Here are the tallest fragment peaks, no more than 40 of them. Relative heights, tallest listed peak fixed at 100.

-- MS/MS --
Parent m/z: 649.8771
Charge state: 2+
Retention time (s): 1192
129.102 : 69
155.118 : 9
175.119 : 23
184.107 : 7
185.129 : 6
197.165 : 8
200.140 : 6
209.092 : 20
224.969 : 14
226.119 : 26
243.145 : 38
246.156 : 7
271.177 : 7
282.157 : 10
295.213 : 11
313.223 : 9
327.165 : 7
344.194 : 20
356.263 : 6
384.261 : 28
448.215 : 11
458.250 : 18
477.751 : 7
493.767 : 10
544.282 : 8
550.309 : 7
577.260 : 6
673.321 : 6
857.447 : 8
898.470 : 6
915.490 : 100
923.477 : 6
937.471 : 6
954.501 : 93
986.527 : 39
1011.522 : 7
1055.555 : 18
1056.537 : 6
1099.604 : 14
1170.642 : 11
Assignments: 175.119 = y1; 448.215 = y4; 577.260 = y5; 915.490 = y8; 458.250 = y8++; 986.527 = y9; 493.767 = y9++; 1099.604 = y10; 550.309 = y10++; 1170.642 = y11; 200.140 = b2; 313.223 = b3; 384.261 = b4; 898.470 = y8-NH3; 295.213 = b3-H2O; 185.129 = int. AI
Proposed peptide: KAIAPLKESGER - 0.99
Modifications: none
Molecular formula: C56H99N17O18
Calculated mass: 1297.7354 Da
Precursor mass error: +3.3 ppm
Bond coverage: 7 of 11
Taxon: Streptomyces peucetius
Measured neutral mass: 1297.740 Da
Residues whose order the peaks leave open: P5-K7, S9-E11

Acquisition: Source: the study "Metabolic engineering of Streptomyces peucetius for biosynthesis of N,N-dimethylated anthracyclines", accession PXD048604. Sample organism: Streptomyces peucetius subsp. caesius. Proteolysis: trypsin. Tandem mass spectra were obtained on Q Exactive HF by means of HCD fragmentation.